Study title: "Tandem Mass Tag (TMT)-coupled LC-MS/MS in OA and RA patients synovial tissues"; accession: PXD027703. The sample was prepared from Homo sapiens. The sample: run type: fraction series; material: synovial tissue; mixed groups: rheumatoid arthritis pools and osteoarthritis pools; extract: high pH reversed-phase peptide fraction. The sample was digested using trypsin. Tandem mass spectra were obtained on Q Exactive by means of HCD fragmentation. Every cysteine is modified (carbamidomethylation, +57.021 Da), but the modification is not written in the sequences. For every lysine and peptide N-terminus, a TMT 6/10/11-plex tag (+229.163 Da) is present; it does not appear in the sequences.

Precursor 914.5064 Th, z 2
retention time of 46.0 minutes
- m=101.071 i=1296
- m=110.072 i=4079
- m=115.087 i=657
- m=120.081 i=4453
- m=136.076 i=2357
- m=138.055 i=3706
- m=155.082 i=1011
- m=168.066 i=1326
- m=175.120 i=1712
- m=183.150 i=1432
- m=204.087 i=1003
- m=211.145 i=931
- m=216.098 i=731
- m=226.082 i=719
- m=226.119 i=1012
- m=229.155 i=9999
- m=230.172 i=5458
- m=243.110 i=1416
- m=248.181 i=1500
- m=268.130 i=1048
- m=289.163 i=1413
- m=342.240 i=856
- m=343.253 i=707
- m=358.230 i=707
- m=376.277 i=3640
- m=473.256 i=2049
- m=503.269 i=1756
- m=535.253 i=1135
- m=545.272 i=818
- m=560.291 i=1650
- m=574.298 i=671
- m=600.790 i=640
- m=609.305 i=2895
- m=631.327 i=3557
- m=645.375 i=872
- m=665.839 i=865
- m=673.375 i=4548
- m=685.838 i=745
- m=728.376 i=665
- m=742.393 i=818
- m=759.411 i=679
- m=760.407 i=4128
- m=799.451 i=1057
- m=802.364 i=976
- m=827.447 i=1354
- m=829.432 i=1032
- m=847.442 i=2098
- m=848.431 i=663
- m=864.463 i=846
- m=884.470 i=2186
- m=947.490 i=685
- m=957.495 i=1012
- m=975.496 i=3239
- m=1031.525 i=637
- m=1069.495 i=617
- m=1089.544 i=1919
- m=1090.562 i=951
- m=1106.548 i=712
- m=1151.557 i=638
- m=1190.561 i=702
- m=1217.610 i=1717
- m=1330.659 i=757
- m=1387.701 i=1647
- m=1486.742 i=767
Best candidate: QDSLSSQNQLGVLPL
Posterior probability: 99%
Monoisotopic mass: 1826.9941 Da
Mass error: +2.3 ppm
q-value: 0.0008
Taxon: Homo sapiens
Precursor neutral mass: 1826.998 Da
Fragment annotation: Imm-Q (101.071), y2-H2O+ (211.145), y2+ (229.155), tag ion (230.172), y3+ (342.240), b1+ (358.230), b2+ (473.256), b3+ (560.291), a4+ (645.375), b4+ (673.375), b5-H2O+ (742.393), b5+ (760.407), b6-H2O+ (829.432), b6+ (847.442), b7-H2O+ (957.495), b7+ (975.496), b8+ (1089.544), b9+ (1217.610), b11+ (1387.701)